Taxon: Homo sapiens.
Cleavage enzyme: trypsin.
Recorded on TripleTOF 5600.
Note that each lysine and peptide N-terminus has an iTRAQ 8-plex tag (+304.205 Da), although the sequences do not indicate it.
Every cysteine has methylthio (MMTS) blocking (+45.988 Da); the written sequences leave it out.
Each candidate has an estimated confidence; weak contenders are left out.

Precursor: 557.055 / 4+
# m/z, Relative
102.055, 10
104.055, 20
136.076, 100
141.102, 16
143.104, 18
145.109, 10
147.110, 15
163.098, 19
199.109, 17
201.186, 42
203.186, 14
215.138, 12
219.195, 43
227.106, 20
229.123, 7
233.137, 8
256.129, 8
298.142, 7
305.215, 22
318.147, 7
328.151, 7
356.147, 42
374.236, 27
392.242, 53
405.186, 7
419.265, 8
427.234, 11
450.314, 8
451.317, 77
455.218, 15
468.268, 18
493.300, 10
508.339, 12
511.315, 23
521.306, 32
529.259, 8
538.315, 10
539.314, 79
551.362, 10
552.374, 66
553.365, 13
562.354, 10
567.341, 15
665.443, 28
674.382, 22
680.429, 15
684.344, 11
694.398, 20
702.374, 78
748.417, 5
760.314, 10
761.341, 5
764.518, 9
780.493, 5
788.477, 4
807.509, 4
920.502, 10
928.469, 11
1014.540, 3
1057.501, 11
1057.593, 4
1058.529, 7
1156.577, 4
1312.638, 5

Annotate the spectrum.
  451.317 y1 +K
  552.374 y2 +T
  665.443 y3 +L
  764.518 y4 +V
  392.242 b1 +S
  539.314 b2 +F
  702.374 b3 +Y
  928.469 b5 +PE
  1057.501 b6 +E
  1156.577 b7 +V
  521.306 b2-H2O
  1312.638 b9-H2O
  511.315 a2
  674.382 a3
  215.138 internal LT
  318.147 internal SMV
  102.055 Imm-E
  104.055 Imm-M
  136.076 Imm-Y

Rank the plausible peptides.
SFYPEEVSSMVLTK
Conf.: almost certain
Competing matches: -

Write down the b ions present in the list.
b1, b2, b3, b5, b6 and b7.

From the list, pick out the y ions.
y1, y2, y3 and y4.